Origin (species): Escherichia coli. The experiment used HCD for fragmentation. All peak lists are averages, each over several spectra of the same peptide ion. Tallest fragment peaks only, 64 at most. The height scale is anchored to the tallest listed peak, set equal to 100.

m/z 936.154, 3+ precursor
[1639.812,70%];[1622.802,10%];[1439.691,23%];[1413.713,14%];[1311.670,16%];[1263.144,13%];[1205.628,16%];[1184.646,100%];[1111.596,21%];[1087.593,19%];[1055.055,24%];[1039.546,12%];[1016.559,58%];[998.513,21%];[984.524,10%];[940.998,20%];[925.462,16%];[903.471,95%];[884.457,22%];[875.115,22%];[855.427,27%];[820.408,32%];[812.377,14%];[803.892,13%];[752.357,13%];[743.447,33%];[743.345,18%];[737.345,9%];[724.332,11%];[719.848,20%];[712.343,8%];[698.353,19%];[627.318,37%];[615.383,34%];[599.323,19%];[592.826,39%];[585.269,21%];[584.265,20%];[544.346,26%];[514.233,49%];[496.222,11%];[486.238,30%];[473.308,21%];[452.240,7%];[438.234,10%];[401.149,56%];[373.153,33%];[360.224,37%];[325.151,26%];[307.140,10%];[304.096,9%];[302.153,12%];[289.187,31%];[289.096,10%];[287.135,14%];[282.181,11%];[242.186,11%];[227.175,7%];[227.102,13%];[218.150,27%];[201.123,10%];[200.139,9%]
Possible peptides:
1) LAPDGMLLDIKPEGGDPALC[+57.0215]QAALAAAK - 0.99
Mods: carbamidomethylation on C20
Chemical formula: C122H204N32O39S2
Theoretical neutral mass: 2805.4405 Da
Backbone bonds with an ion: 21 of 27
Identified fragments:
218.150 → y2
289.187 → y3
360.224 → y4
473.308 → y5
544.346 → y6
615.383 → y7
743.447 → y8
903.471 → y9
452.240 → y9(2+)
1016.559 → y10
1087.593 → y11
1184.646 → y12
592.826 → y12(2+)
1413.713 → y15
1639.812 → y17
820.408 → y17(2+)
884.457 → y18(2+)
940.998 → y19(2+)
998.513 → y20(2+)
1055.055 → y21(2+)
1111.596 → y22(2+)
1205.628 → y24(2+)
1263.144 → y25(2+)
1311.670 → y26(2+)
282.181 → b3
585.269 → b6
698.353 → b7
1039.546 → b10
1622.802 → b16
200.139 → y2-H2O
201.123 → y2-NH3
227.102 → internal PE
227.175 → internal LL
242.186 → internal IK
289.096 → internal C[+57.0215]Q
302.153 → internal GML
304.096 → internal DGM
401.149 → internal PDGM
514.233 → internal PDGML
627.318 → internal PDGMLL